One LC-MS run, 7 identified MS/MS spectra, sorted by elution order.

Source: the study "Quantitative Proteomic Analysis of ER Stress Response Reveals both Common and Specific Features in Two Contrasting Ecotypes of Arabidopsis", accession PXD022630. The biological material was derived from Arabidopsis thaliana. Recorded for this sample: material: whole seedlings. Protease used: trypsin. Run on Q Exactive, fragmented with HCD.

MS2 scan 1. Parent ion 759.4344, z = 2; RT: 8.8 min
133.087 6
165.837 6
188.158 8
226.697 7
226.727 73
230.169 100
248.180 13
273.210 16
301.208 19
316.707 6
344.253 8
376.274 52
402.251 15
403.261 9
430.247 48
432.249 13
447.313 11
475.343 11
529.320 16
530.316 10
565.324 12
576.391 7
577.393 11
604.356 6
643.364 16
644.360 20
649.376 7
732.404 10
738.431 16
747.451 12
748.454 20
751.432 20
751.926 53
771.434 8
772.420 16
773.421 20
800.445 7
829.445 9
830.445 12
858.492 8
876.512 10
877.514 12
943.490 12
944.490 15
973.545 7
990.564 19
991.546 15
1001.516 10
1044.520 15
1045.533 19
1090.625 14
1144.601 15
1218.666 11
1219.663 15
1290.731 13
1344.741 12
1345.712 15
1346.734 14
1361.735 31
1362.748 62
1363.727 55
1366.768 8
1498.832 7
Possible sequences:
- (tmt)-AEVNQGNTVK(tmt) (near certain, 99%)
Chemical formula: C59[13C]8H114N16[15N]2O21 | Calculated monoisotopic mass: 1516.8615 Da | Neutral mass: 1516.854 Da
Peak annotations:
  230.17 intact tag
  273.21 a1
  301.21 b1
  376.27 y1
  402.25 a2
  403.26 a2 iso1
  430.25 b2
  475.34 y2
  529.32 b3
  530.32 b3 iso1
  576.39 y3
  643.36 b4
  747.45 y5
  771.43 b5
  858.49 y6-NH3

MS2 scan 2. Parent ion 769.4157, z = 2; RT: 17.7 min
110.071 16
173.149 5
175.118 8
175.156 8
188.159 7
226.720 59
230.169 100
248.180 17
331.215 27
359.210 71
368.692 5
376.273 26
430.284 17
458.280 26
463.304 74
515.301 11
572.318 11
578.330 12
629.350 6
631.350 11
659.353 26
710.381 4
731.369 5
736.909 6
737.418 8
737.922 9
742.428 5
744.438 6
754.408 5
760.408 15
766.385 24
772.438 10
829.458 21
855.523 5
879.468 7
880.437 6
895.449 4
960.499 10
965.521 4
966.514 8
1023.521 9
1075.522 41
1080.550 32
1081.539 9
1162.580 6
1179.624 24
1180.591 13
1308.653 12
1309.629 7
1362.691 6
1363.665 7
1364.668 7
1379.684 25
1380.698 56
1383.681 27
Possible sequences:
- (tmt)-EVGGSLGMDSK(tmt) (near certain, 99%)
Chemical formula: C59[13C]8H114N14[15N]2O22S | Calculated monoisotopic mass: 1536.8223 Da | Neutral mass: 1536.817 Da
Peak annotations:
  230.17 intact tag
  331.22 a1
  359.21 b1
  376.27 y1
  430.28 a2
  458.28 b2
  463.30 y2
  515.30 b3
  572.32 b4
  578.33 y3
  631.35 a5
  659.35 b5
  744.44 a6
  760.41 prec-H2O^2
  766.39 y5
  772.44 b6
  829.46 b7
  879.47 y6
  960.50 b8
  966.51 y7
  1023.52 y8
  1075.52 b9
  1080.55 y9
  1081.54 y9 iso1
  1179.62 y10

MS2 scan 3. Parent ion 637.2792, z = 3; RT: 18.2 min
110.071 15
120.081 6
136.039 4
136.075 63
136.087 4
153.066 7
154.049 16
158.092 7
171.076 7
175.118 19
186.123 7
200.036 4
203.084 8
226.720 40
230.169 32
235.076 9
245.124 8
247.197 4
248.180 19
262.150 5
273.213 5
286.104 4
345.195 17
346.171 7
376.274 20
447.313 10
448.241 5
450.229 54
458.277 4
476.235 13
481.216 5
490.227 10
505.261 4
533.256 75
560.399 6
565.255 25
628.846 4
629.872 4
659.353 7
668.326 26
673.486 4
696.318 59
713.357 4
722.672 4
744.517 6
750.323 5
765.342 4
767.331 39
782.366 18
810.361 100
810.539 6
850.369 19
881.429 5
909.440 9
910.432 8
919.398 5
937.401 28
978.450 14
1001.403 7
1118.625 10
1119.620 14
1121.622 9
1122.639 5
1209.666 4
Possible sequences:
- (tmt)-DMGYNVSM(ox)MADSTSR (near certain, 98%)
Chemical formula: C73[13C]4H125N20[15N]O29S3 | Calculated monoisotopic mass: 1908.8219 Da | Neutral mass: 1908.816 Da
Peak annotations:
  136.08 imm. Y
  158.09 y1-NH3
  175.12 y1
  203.08 internal MA
  230.17 intact tag
  235.08 internal SM(ox)
  245.12 y2-NH3
  262.15 y2
  345.20 b1
  346.17 y3-NH3
  448.24 a2
  450.23 y4
  476.24 b2
  505.26 a3
  533.26 b3
  565.26 y5
  668.33 a4
  696.32 b4
  767.33 y7
  782.37 a5
  810.36 b5
  850.37 y8-CH4SO
  937.40 y9-CH4SO
  978.45 b7-H2O
  1001.40 y9

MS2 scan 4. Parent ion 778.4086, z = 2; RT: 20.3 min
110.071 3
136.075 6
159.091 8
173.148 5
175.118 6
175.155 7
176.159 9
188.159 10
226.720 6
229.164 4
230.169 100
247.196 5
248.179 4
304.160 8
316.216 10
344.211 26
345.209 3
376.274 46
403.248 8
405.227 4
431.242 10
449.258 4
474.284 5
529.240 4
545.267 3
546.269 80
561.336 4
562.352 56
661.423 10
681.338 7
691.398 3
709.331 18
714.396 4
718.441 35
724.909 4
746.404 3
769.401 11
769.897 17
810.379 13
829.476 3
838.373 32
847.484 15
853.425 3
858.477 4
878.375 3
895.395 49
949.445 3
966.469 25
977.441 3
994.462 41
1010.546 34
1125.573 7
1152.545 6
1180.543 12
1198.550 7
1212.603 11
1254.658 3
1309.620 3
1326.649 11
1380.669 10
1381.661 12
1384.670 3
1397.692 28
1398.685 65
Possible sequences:
- (tmt)-NSDYEGVWK(tmt) (near certain, 99%)
Chemical formula: C65[13C]8H108N14[15N]2O21 | Calculated monoisotopic mass: 1554.8084 Da | Neutral mass: 1554.803 Da
Peak annotations:
  136.08 imm. Y
  159.09 imm. W
  230.17 intact tag
  316.22 a1
  344.21 b1
  345.21 b1 iso1
  376.27 y1
  403.25 a2
  431.24 b2
  529.24 b3-NH3
  546.27 b3
  562.35 y2
  661.42 y3
  681.34 a4
  709.33 b4
  718.44 y4
  769.40 prec-H2O^2
  769.90 prec-NH3^2
  810.38 a5
  829.48 y5-H2O
  838.37 b5
  847.48 y5
  878.38 b6-NH3
  895.40 b6
  966.47 a7
  977.44 b7-NH3
  994.46 b7
  1010.55 y6
  1125.57 y7
  1152.55 a8
  1180.54 b8
  1212.60 y8

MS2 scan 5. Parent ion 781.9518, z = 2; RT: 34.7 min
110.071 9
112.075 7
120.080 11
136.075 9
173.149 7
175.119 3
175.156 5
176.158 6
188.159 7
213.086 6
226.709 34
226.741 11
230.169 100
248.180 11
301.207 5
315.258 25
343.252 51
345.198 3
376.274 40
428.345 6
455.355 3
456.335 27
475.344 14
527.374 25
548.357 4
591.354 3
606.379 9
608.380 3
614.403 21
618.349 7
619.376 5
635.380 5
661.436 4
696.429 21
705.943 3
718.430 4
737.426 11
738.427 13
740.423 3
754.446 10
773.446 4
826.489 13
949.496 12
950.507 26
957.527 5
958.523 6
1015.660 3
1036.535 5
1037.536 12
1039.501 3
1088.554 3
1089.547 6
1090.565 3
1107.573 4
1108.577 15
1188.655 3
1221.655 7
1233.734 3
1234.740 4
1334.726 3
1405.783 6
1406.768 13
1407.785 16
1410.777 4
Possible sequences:
- (tmt)-LIASPDMMVK(tmt) (near certain, 99%)
Chemical formula: C64[13C]8H125N13[15N]2O18S2 | Calculated monoisotopic mass: 1561.8978 Da | Neutral mass: 1561.889 Da
Peak annotations:
  230.17 intact tag
  315.26 a1
  343.25 b1
  376.27 y1
  428.35 a2
  456.34 b2
  475.34 y2
  527.37 b3
  606.38 y3
  614.40 b4
  737.43 y4
  773.45 prec-NH3^2
  826.49 b6
  949.50 y6
  957.53 b7
  1036.54 y7
  1088.55 b8
  1089.55 y8-H2O
  1090.57 y8-NH3
  1107.57 y8

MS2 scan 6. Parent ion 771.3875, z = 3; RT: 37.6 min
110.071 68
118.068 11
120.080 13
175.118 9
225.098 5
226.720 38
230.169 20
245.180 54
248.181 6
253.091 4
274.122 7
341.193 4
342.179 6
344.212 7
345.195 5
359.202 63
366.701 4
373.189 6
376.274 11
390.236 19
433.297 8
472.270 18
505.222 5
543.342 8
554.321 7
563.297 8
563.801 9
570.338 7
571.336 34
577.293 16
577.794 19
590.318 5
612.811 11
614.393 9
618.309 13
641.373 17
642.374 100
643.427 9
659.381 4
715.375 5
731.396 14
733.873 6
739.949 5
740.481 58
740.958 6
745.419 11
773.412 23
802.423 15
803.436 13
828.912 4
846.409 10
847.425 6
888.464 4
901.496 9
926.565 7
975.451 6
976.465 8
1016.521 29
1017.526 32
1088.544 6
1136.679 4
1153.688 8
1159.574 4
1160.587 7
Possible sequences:
- (tmt)-DC(cam)LLAVDHAIEMGIADPSR (near certain, 99%)
Chemical formula: C95[13C]4H163N26[15N]O32S2 | Calculated monoisotopic mass: 2311.1503 Da | Neutral mass: 2311.141 Da
Peak annotations:
  110.07 imm. H
  175.12 y1
  230.17 intact tag
  341.19 y3-H2O
  342.18 y3-NH3
  345.20 b1
  359.20 y3
  373.19 internal MGIA
  505.22 b2
  577.29 b8^2
  577.79 b8^2 iso1
  590.32 a3
  612.81 b9^2
  618.31 b3
  715.38 y7
  731.40 b4
  733.87 b11^2
  802.42 b5
  803.44 b5 iso1
  846.41 y8
  847.43 y8 iso1
  901.50 b6
  975.45 y9
  1016.52 b7
  1017.53 b7 iso1
  1088.54 y10
  1159.57 y11

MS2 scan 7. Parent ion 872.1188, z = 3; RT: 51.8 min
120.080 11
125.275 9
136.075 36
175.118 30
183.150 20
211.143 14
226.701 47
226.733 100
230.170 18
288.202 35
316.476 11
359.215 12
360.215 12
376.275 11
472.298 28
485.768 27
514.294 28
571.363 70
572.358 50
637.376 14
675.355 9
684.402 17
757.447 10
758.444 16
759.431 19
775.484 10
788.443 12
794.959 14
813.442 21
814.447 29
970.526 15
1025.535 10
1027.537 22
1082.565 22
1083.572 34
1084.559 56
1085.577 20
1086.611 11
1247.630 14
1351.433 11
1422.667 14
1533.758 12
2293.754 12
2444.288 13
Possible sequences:
- (tmt)-ELVWDPIISSYGPDEGLPELR (near certain, 99%)
Chemical formula: C117[13C]4H185N26[15N]O37 | Calculated monoisotopic mass: 2613.3529 Da | Neutral mass: 2613.335 Da
Peak annotations:
  136.08 imm. Y
  175.12 y1
  230.17 intact tag
  288.20 y2
  359.22 b1
  472.30 b2
  514.29 y4
  571.36 b3
  572.36 b3 iso1
  684.40 y6
  757.45 b4
  813.44 y7
  1025.54 y9